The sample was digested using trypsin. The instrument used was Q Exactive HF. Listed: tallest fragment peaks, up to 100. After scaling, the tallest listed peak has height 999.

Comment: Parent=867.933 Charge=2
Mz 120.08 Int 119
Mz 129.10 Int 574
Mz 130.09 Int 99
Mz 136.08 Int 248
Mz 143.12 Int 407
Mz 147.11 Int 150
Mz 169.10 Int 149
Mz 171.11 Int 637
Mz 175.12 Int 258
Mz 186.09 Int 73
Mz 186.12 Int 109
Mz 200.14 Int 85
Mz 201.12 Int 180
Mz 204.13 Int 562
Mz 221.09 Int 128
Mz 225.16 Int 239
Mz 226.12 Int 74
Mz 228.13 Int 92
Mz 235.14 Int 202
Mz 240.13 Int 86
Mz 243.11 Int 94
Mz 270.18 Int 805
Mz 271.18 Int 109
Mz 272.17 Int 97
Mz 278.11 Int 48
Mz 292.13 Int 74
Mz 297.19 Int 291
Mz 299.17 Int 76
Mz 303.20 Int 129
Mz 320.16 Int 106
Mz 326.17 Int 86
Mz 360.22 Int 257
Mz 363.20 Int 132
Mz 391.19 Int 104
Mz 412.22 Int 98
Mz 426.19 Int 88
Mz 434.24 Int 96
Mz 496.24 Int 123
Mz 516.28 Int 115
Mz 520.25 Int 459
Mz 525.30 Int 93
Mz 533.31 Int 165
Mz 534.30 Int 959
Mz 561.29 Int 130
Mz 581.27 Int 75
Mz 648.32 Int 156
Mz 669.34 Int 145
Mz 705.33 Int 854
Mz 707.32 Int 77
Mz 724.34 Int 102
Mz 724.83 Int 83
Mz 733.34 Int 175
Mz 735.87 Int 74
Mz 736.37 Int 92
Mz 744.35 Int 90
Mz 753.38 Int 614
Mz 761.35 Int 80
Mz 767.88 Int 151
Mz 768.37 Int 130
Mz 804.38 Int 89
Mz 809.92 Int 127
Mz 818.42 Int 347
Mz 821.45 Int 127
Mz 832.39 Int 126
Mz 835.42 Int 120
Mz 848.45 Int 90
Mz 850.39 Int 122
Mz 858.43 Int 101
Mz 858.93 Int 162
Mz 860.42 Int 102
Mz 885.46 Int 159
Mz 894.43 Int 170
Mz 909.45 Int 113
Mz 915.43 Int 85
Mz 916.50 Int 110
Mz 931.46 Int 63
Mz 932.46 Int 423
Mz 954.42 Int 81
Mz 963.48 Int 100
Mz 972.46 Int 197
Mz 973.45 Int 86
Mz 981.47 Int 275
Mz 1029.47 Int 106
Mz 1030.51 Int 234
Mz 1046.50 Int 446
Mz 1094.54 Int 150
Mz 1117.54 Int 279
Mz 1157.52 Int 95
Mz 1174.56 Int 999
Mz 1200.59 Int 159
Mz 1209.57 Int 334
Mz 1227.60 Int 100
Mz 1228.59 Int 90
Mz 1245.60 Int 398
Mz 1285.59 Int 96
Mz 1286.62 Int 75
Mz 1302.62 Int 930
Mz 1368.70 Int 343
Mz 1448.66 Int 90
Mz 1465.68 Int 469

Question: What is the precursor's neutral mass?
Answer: Subtract 1.00728 from the m/z and multiply the result by 2: 1733.851 Da.

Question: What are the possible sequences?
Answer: GIVYGAGANNLGQC[+57.0215]GVGK
Reliability: 99%
Lower-ranked matches: none close

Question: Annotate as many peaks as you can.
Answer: 147.11 = y(1); 204.13 = y(2); 303.20 = y(3); 360.22 = y(4); 520.25 = y(5); 648.32 = y(6); 705.33 = y(7); 818.42 = y(8); 932.46 = y(9); 1046.50 = y(10); 1117.54 = y(11); 1174.56 = y(12); 1245.60 = y(13); 1302.62 = y(14); 1465.68 = y(15); 733.34 = y(15) 2+; 171.11 = b(2); 270.18 = b(3); 129.10 = y(1)-H2O; 130.09 = y(1)-NH3; 186.12 = y(2)-H2O; 915.43 = y(9)-NH3; 1285.59 = y(14)-NH3; 1448.66 = y(15)-NH3; 724.83 = y(15)-NH3 2+; 143.12 = a(2); 858.93 = parent-H2O 2+; 186.09 = int AN; 200.14 = int NL-CO; 221.09 = int YG; 228.13 = int NL; 243.11 = int GAN; 292.13 = int YGA; 299.17 = int LGQ; 320.16 = int VYG; 391.19 = int VYGA; 136.08 = imm Y

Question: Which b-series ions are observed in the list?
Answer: b2 and b3.

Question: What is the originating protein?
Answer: Protein RCC2 homolog (100119107, A0A7M7QRQ6), residues 189 to 206.